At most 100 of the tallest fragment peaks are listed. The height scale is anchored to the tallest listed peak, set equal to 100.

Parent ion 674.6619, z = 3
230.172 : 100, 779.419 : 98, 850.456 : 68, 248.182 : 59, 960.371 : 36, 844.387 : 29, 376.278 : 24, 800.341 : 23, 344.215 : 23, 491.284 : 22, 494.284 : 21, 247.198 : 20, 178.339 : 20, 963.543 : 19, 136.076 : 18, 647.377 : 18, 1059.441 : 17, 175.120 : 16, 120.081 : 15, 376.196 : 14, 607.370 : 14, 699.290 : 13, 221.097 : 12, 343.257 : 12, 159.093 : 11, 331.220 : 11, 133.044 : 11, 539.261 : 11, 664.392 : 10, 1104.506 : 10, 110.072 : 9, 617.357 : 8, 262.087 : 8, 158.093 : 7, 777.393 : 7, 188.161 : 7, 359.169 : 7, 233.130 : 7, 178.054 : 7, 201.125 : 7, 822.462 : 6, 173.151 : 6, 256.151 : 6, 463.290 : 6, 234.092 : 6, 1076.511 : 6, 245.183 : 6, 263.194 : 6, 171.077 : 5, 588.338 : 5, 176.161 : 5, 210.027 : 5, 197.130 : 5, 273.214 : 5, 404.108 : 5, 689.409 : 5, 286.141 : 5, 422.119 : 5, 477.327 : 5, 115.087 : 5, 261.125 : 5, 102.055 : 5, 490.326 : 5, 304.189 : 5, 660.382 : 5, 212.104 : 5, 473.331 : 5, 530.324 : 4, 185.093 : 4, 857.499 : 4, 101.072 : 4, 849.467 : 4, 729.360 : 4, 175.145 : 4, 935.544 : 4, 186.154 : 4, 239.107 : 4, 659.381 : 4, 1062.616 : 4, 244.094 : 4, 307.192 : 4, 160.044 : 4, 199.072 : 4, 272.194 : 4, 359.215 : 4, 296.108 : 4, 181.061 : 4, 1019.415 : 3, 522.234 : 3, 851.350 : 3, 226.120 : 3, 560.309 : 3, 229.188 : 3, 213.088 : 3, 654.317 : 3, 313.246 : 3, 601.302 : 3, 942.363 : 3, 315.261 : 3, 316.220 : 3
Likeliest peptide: [TMT6plex]-TYLGN[Deamidated]ALVC[Carbamidomethyl]TC[Carbamidomethyl]YGGSR
Confidence in the match: almost certain, 99%
Competing matches: -
Mass error: +4.4 ppm; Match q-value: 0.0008; Observed mass: 2020.964 Da; Residues the ladder does not order: G13-S15
What each peak is: 133.044 C(cam) immonium | 136.076 Y immonium | 158.093 y1-NH3+ | 175.120 y1+ | 230.172 cleaved tag | 244.094 int. GN[Deamidated]A | 286.141 int. LGN[Deamidated] | 331.220 b1+ | 359.169 y4-NH3+ | 376.196 y4+ | 404.108 int. C[Carbamidomethyl]TC[Carbamidomethyl]-H2O | 422.119 int. C[Carbamidomethyl]TC[Carbamidomethyl] | 494.284 b2+ | 522.234 y5-NH3+ | 539.261 y5+ | 607.370 b3+ | 664.392 b4+ | 699.290 y6+ | 779.419 b5+ | 800.341 y7+ | 822.462 a6+ | 850.456 b6+ | 935.544 a7+ | 942.363 y8-H2O+ | 960.371 y8+ | 963.543 b7+ | 1059.441 y9+ | 1062.616 b8+

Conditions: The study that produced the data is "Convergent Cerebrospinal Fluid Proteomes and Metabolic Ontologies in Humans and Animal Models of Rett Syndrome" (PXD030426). The study covers Homo sapiens and Rattus norvegicus. The peptides result from digestion with trypsin. MS instrument: Orbitrap Fusion Lumos | fragmentation: HCD.